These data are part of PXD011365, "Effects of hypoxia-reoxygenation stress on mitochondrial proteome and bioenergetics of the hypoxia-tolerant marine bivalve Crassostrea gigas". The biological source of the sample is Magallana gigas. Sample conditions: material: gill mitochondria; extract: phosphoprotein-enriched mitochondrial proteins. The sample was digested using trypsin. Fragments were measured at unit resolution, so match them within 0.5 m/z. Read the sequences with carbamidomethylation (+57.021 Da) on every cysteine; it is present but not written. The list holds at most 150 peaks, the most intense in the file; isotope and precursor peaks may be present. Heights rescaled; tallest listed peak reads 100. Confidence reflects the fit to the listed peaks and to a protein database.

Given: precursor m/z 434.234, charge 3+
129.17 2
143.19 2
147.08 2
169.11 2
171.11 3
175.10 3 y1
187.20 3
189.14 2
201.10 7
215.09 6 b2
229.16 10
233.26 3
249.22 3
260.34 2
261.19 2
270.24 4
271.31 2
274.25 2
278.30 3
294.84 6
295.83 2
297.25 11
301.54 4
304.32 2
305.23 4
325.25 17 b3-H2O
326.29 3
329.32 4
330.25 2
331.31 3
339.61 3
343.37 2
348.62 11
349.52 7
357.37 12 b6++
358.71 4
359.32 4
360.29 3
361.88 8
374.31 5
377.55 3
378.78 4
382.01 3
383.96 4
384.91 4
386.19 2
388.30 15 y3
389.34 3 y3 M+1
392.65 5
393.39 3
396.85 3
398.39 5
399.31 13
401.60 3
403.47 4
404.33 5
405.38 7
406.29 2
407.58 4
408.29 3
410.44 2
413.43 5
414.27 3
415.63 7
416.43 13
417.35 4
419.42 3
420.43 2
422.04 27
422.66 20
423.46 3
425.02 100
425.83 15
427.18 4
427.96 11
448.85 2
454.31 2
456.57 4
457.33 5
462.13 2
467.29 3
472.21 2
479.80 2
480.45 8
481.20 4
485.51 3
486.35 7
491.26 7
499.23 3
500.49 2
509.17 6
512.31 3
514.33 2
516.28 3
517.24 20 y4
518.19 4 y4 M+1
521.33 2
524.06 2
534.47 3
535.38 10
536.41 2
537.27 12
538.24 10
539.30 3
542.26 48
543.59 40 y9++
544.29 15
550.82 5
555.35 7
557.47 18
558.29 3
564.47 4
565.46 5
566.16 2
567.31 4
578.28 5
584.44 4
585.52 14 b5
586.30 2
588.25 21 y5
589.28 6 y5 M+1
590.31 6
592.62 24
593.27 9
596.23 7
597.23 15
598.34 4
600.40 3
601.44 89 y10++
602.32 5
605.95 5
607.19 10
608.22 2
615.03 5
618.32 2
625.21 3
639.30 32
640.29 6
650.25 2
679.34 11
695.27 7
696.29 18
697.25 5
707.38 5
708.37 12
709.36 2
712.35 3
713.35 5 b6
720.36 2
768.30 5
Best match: VDKLEQAENVR (confidence 99%)
Mods: none | Calculated mass: 1299.6783 Da | Share of listed intensity explained: 22% | Bonds covered: 7 of 10 | Neutral mass: 1299.680 Da